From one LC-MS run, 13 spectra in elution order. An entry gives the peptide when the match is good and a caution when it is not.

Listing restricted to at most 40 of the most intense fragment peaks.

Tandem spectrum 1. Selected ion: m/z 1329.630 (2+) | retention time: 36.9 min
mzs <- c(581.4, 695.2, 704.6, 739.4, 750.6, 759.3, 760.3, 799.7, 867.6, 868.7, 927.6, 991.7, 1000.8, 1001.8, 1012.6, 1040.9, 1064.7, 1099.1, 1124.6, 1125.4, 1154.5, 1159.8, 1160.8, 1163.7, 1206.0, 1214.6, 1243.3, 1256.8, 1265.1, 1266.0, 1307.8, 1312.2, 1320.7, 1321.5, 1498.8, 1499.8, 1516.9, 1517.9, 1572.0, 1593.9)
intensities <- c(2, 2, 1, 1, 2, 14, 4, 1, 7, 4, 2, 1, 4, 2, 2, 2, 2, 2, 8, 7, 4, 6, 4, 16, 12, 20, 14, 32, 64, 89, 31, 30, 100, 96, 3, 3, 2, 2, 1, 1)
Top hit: ETPPRFAQHGTFEYEYSQRWK via the M+1 peak [0.80]
Marked peaks:
m/z 581.4: b_5+
m/z 704.6: y_5+
m/z 867.6: y_6+
m/z 868.7: y_6+ iso1
m/z 927.6: b_8+
m/z 1064.7: b_9+
m/z 1159.8: y_8+
m/z 1160.8: y_8+ iso1
m/z 1498.8: b_13+
m/z 1499.8: b_13+ iso1

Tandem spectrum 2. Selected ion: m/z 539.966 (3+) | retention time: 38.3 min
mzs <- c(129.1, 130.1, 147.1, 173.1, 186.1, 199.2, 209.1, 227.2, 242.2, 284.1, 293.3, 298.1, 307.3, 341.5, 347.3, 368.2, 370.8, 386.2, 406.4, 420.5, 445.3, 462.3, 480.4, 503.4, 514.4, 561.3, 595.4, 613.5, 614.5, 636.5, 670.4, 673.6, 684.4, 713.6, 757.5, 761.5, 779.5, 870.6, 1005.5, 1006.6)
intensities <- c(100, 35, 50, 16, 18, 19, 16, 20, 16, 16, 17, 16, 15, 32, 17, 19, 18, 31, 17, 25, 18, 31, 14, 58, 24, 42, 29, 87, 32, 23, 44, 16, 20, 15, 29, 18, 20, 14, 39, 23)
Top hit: SGKLKVPEW[Dioxidation]VDTVK [0.90]
Residues the ladder does not order: S1-K3, P7-E8, T12-V13
Marked peaks:
m/z 129.1: y_1-H2O+
m/z 147.1: y_1+
m/z 307.3: b_6++
m/z 347.3: y_3+
m/z 368.2: b_4-H2O+
m/z 386.2: b_4+
m/z 420.5: b_8++
m/z 445.3: y_4-NH3+
m/z 462.3: y_4+
m/z 503.4: y_8++
m/z 514.4: b_5+
m/z 561.3: y_5+
m/z 595.4: b_6-H2O+
m/z 613.5: b_6+
m/z 614.5: b_6+ iso1
m/z 636.5: b_11++
m/z 673.6: y_11++
m/z 761.5: y_6-H2O+
m/z 779.5: y_6+
m/z 1005.5: y_8+
m/z 1006.6: y_8+ iso1

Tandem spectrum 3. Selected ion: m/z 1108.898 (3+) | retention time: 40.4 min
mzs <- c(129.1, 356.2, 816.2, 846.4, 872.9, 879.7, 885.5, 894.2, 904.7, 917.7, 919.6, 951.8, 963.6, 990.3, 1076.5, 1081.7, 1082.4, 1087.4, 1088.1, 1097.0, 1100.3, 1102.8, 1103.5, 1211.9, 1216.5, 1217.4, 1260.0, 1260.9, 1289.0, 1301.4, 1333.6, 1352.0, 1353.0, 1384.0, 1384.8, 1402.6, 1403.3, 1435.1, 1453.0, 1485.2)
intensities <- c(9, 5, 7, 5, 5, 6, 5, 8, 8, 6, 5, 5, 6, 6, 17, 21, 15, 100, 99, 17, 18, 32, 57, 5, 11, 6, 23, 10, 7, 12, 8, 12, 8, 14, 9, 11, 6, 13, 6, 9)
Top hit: KLNTTTM[Oxidation]SNATANSSIRPIFGGTVYHSPVSR via the M+1 peak [0.15]; else KLNTTTM[Oxidation]SN[Deamidated]ATANSSIRPIFGGTVYHSPVSR [0.10]; else KLNTTTM[Oxidation]SNATAN[Deamidated]SSIRPIFGGTVYHSPVSR [0.05]
Marked peaks for the first candidate:
m/z 356.2: b_3+
m/z 904.7: b_17++
m/z 1216.5: y_23++
m/z 1260.0: y_24++
m/z 1333.6: y_25++
m/z 1384.0: y_26++
m/z 1485.2: y_28++

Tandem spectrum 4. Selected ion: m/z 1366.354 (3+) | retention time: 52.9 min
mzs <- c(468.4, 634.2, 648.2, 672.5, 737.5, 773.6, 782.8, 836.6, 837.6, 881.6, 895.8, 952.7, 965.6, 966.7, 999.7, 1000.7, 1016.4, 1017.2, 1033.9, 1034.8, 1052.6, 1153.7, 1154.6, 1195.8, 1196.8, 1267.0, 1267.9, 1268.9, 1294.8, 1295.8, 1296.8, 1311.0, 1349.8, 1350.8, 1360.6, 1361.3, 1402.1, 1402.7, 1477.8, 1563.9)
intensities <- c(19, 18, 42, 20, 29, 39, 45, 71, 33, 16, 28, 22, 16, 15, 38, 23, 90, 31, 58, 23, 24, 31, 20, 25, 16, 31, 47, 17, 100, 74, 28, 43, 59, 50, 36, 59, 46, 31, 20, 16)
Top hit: NRSSVKTPEPVVPTAPELQPSTSTDQPVTSEPTYQATR via the M+1 peak [0.55]; else NRSSVKTPEPVVPTAPELQ[Deamidated]PSTSTDQPVTSEPTYQATR [0.15]; else N[Deamidated]RSSVKTPEPVVPTAPELQPSTSTDQPVTSEPTYQATR [0.05]
Marked peaks for the first candidate:
m/z 648.2: b_12++
m/z 672.5: b_6+
m/z 773.6: b_7+
m/z 782.8: b_15++
m/z 836.6: y_7+
m/z 837.6: y_7+ iso1
m/z 895.8: b_17++
m/z 965.6: y_8+
m/z 999.7: b_9+
m/z 1000.7: b_9+ iso1
m/z 1016.4: b_19++
m/z 1033.9: y_19++
m/z 1052.6: y_9+
m/z 1153.7: y_10+
m/z 1154.6: y_10+ iso1
m/z 1195.8: b_11+
m/z 1196.8: b_11+ iso1
m/z 1294.8: b_12+
m/z 1295.8: b_12+ iso1
m/z 1349.8: y_12+
m/z 1350.8: y_12+ iso1
m/z 1402.1: y_26++
m/z 1477.8: y_13+
m/z 1563.9: b_15+

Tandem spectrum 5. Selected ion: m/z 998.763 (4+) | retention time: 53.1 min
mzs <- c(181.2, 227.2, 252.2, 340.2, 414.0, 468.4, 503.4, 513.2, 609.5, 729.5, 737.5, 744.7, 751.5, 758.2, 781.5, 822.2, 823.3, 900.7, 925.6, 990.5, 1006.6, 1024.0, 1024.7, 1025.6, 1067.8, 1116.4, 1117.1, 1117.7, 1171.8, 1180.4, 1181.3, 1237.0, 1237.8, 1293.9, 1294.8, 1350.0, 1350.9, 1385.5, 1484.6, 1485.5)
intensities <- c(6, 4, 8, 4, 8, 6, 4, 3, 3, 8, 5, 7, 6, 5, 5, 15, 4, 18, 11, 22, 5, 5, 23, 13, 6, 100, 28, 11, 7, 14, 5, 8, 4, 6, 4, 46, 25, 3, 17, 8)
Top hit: SSVKTPEPVVPTAPELQPSTSTDQPVTSEPTSQVTRGR via the M+1 peak [0.85]
Residues the ladder does not order: S1-T5, P6-E7, P11-T12, P14-E15, P18-T22, P25-T27, S28-R38
Marked peaks:
m/z 252.2: b_5++
m/z 414.0: b_8++
m/z 503.4: b_5+
m/z 513.2: b_10++
m/z 609.5: y_11++
m/z 729.5: b_7+
m/z 744.7: y_21+++
m/z 758.2: y_14++
m/z 822.2: y_15++
m/z 925.6: b_9+
m/z 1006.6: b_10-H2O+
m/z 1024.7: b_10+
m/z 1025.6: b_10+ iso1
m/z 1116.4: y_21++
m/z 1117.7: b_22++
m/z 1180.4: y_22++
m/z 1237.0: y_23++
m/z 1293.9: b_13+
m/z 1294.8: b_13+ iso1
m/z 1350.0: y_25++
m/z 1385.5: y_26++
m/z 1484.6: y_28++

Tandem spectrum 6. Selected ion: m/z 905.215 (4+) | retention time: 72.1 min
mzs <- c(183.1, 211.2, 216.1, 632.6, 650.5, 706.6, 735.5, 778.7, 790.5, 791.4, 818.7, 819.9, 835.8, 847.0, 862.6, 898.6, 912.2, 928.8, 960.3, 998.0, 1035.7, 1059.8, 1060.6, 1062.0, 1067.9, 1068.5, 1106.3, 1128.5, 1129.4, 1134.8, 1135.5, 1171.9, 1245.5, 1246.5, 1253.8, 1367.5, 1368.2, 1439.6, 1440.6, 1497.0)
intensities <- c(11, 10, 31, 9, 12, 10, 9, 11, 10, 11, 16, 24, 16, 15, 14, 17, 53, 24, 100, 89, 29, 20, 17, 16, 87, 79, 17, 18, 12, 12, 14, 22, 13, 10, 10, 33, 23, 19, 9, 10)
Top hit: SQSNPILGSPFFSHFDGQDSYAAAVRRPQVPIK via the M+1 peak [0.85]
Residues the ladder does not order: S1-Q2, S3-N4, P5-I6, G8-S9, P10-F11, S13-H14, F15-D16, G17-D19, S20-K33
Marked peaks:
m/z 216.1: b_2+
m/z 778.7: y_14++
m/z 912.2: y_24+++
m/z 928.8: y_17++
m/z 960.3: y_26+++
m/z 998.0: y_27+++
m/z 1059.8: y_19++
m/z 1067.9: y_29+++
m/z 1128.5: b_11+
m/z 1129.4: b_11+ iso1
m/z 1134.8: y_31+++
m/z 1171.9: y_21++
m/z 1245.5: y_22++
m/z 1367.5: y_24++
m/z 1439.6: y_26++

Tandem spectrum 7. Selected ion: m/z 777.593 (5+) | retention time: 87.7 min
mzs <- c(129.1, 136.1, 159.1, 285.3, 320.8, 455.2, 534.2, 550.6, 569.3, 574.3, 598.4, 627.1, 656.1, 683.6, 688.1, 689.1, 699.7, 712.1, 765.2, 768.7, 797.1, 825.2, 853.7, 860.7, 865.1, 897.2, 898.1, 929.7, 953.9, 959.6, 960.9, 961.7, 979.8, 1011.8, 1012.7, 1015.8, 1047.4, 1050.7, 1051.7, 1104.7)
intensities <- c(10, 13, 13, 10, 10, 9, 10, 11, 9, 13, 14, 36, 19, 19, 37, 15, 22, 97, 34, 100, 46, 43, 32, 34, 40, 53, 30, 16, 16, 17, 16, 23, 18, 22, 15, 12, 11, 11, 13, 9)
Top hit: DSQGHGRDLSAAGIGLLAAATQSLSMPASLGRM[Oxidation]NQGTAR via the M+1 peak [0.80]; else DSQGHGRDLSAAGIGLLAAATQSLSM[Oxidation]PASLGRMNQGTAR via the M+1 peak [0.05]
These differ only in where the modification sits.
Marked peaks for the first candidate:
m/z 598.4: b_12++
m/z 627.1: b_13++
m/z 683.6: b_14++
m/z 688.1: y_13++
m/z 712.1: b_15++
m/z 768.7: b_16++
m/z 797.1: y_15++
m/z 825.2: b_17++
m/z 853.7: y_16++
m/z 860.7: b_18++
m/z 897.2: y_27+++ or y_17++
m/z 960.9: y_18++
m/z 1011.8: y_19++
m/z 1047.4: y_20++

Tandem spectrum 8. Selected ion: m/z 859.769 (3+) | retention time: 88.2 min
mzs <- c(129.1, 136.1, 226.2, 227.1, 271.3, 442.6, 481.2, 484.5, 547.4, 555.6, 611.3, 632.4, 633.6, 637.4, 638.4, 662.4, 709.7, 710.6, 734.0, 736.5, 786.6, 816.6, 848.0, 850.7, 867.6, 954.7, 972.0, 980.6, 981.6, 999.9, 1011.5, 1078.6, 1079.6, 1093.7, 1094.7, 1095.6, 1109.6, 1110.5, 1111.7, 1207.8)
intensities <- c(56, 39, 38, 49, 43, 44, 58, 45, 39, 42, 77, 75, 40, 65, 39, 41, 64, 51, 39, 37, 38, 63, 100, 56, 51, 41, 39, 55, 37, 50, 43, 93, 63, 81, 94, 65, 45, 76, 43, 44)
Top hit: THLR[Deamidated]DMIILPEM[Oxidation]VGSMVGVYNGK [0.85]
Residues the ladder does not order: T1-L9, P10-M12, Y20-K23
Marked peaks:
m/z 129.1: y_1-H2O+
m/z 136.1: Imm-Y
m/z 481.2: y_4+
m/z 637.4: y_6+
m/z 736.5: y_7+
m/z 867.6: y_8+
m/z 954.7: y_9+
m/z 999.9: b_18++
m/z 1011.5: y_10+
m/z 1094.7: b_9+
m/z 1095.6: b_9+ iso1
m/z 1110.5: y_11+
m/z 1111.7: y_11+ iso1

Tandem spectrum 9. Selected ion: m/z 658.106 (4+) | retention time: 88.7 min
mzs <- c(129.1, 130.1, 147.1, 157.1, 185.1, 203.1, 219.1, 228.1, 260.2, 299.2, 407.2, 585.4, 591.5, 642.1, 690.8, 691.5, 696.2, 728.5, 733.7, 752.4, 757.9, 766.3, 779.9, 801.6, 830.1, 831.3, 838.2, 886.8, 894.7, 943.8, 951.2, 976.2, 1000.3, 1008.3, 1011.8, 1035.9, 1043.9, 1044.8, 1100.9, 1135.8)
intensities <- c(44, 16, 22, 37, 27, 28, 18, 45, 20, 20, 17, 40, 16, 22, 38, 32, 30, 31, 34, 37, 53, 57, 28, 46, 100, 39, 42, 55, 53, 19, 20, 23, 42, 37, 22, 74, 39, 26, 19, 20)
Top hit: AGVMALANLLQIQRHDDYLVM[Oxidation]LK via the M+1 peak [0.95]
Residues the ladder does not order: A1-G2, Q11-V20
Marked peaks:
m/z 129.1: b_2+
m/z 147.1: y_1+
m/z 228.1: b_3+
m/z 260.2: y_2+
m/z 407.2: y_3+
m/z 696.2: y_17+++
m/z 728.5: b_8+
m/z 733.7: y_18+++
m/z 757.9: y_19+++
m/z 838.2: y_13++
m/z 894.7: y_14++
m/z 951.2: y_15++
m/z 1008.3: y_16++
m/z 1043.9: y_17++
m/z 1135.8: y_19++

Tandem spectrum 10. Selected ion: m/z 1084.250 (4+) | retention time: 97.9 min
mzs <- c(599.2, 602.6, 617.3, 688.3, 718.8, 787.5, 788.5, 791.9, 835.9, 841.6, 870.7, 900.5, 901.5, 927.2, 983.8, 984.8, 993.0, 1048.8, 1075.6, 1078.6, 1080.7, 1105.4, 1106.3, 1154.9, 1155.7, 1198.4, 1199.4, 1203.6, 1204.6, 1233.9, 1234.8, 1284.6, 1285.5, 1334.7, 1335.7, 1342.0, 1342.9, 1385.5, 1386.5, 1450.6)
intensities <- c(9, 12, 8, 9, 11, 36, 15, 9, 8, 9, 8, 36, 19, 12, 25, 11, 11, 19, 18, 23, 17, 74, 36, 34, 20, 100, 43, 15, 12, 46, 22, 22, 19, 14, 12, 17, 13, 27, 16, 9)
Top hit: RTDEDAVLMDGMTESDTASVNEN[Deamidated]GLVTVADYISRAESQSR [0.75]; else RTDEDAVLMDGMTESDTASVNENGLVTVADYISRAESQ[Deamidated]SR [0.05]
These differ only in where the modification sits.
Marked peaks for the first candidate:
m/z 599.2: y_10++ or b_5-H2O+
m/z 602.6: b_11++
m/z 617.3: b_5+
m/z 688.3: b_6+
m/z 718.8: b_13++
m/z 787.5: b_7+
m/z 788.5: b_7+ iso1
m/z 791.9: y_14++
m/z 841.6: y_15++
m/z 900.5: b_8+
m/z 901.5: b_8+ iso1
m/z 1048.8: y_19++
m/z 1105.4: y_20++
m/z 1154.9: y_21++
m/z 1198.4: y_22++
m/z 1203.6: b_11+
m/z 1204.6: b_11+ iso1
m/z 1284.6: y_24++
m/z 1334.7: b_12+
m/z 1335.7: b_12+ iso1
m/z 1385.5: y_26++
m/z 1450.6: y_27++

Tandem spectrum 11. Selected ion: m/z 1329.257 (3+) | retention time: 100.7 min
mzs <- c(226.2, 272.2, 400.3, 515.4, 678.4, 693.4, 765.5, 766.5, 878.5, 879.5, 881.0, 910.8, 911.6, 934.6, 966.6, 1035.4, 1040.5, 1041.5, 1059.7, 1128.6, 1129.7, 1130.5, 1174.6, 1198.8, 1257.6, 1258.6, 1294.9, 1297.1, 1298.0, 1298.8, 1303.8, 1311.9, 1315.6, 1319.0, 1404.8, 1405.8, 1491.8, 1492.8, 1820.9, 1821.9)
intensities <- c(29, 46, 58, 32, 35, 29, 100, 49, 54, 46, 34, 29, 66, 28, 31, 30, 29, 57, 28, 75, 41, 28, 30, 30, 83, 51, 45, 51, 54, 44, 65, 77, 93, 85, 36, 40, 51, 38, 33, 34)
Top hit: SLGSLPKVEETDMEDEFEQ[Deamidated]PTMSFESYLSYDQPR [0.65]; else SLGSLPKVEETDMEDEFEQPTMSFESYLSYDQPR via the M+1 peak [0.15]
Marked peaks for the first candidate:
m/z 272.2: y_2+
m/z 400.3: y_3+
m/z 515.4: y_4+
m/z 678.4: y_5+
m/z 765.5: y_6+
m/z 766.5: y_6+ iso1
m/z 878.5: y_7+
m/z 881.0: b_16++
m/z 910.8: y_15++ or b_24+++
m/z 911.6: b_9+
m/z 1041.5: y_8+
m/z 1128.6: y_9+
m/z 1129.7: y_9+ iso1
m/z 1257.6: y_10+
m/z 1258.6: y_10+ iso1
m/z 1404.8: y_11+
m/z 1491.8: y_12+
m/z 1492.8: y_12+ iso1
m/z 1820.9: y_15+
m/z 1821.9: y_15+ iso1

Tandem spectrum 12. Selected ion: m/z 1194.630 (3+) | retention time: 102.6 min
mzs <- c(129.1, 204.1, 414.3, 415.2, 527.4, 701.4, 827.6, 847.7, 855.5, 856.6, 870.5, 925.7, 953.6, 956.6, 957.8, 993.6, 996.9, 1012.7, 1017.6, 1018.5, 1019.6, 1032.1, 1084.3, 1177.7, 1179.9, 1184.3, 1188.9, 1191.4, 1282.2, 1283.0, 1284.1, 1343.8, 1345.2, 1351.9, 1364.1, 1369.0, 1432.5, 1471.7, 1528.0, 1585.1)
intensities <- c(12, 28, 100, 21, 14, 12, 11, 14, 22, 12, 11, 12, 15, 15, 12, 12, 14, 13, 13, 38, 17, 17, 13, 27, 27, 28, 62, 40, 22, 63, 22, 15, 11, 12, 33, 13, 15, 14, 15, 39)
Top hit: IETFLNHYPVESSWIAPELRLQSDDILPLGK via the M+1 peak [0.90]
Residues the ladder does not order: I1-N6, P9-V10, S12-A16, P17-S23, P28-L29, G30-K31
Marked peaks:
m/z 129.1: y_1-H2O+
m/z 204.1: y_2+
m/z 414.3: y_4+
m/z 415.2: y_4+ iso1
m/z 527.4: y_5+
m/z 701.4: b_6-NH3+
m/z 847.7: y_15++
m/z 855.5: b_7+
m/z 856.6: b_7+ iso1
m/z 870.5: y_8+
m/z 1018.5: b_8+
m/z 1019.6: b_8+ iso1
m/z 1184.3: y_21++
m/z 1282.2: y_23++
m/z 1343.8: b_11+
m/z 1364.1: y_24++
m/z 1432.5: y_25++
m/z 1471.7: b_25++
m/z 1528.0: b_26++

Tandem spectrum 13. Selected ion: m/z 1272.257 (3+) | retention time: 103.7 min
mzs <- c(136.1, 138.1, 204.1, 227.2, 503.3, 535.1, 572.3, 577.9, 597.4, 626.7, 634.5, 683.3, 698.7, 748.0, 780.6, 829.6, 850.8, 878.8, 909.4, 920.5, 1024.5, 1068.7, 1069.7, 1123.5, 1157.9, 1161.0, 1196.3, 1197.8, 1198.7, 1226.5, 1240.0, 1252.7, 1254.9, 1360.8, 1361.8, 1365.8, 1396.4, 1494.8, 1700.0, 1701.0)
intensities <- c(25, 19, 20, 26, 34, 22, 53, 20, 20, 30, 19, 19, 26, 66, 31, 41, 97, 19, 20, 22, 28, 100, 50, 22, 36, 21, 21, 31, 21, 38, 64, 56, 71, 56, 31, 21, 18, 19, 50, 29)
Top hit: SRGSDS[Phospho]PAADVEIEYVTEEPEIYEPNFIFFKR [0.85]
Residues the ladder does not order: S1-D5, S6-A9, T17-E19, P20-I22, P25-I28, F29-R32
Marked peaks:
m/z 136.1: Imm-Y
m/z 227.2: b_2-NH3+
m/z 503.3: b_5+
m/z 535.1: y_8++
m/z 572.3: b_6-H3PO4+
m/z 577.9: b_12-H3PO4++
m/z 597.4: y_4+
m/z 626.7: b_12++
m/z 634.5: b_13-H3PO4++
m/z 683.3: b_13++
m/z 698.7: b_14-H3PO4++
m/z 748.0: b_14++
m/z 780.6: b_15-H3PO4++
m/z 829.6: b_15++
m/z 850.8: y_13++
m/z 878.8: b_16++
m/z 909.4: b_9+
m/z 920.5: b_17-H2O++
m/z 1024.5: b_10+
m/z 1068.7: y_8+
m/z 1069.7: y_8+ iso1
m/z 1123.5: b_11+
m/z 1161.0: y_18++
m/z 1197.8: y_9+
m/z 1198.7: y_9+ iso1
m/z 1240.0: precursor-H3PO4+++
m/z 1252.7: b_12+
m/z 1360.8: y_10+
m/z 1361.8: y_10+ iso1
m/z 1365.8: b_13+
m/z 1396.4: y_22++
m/z 1494.8: b_14+
m/z 1700.0: y_13+
m/z 1701.0: y_13+ iso1

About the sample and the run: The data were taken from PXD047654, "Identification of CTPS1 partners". Species sampled: Homo sapiens. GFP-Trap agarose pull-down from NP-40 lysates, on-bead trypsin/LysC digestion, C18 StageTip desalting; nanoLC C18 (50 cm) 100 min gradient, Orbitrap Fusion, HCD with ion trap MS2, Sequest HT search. The sample: strain: HEK293T; material: cells; extract: GFP-Trap immunoprecipitate, on-bead tryptic digest. The peptides come from proteins digested with trypsin. Fragmentation by HCD; spectra measured on Orbitrap Fusion. Fragment tolerance: 0.5 m/z.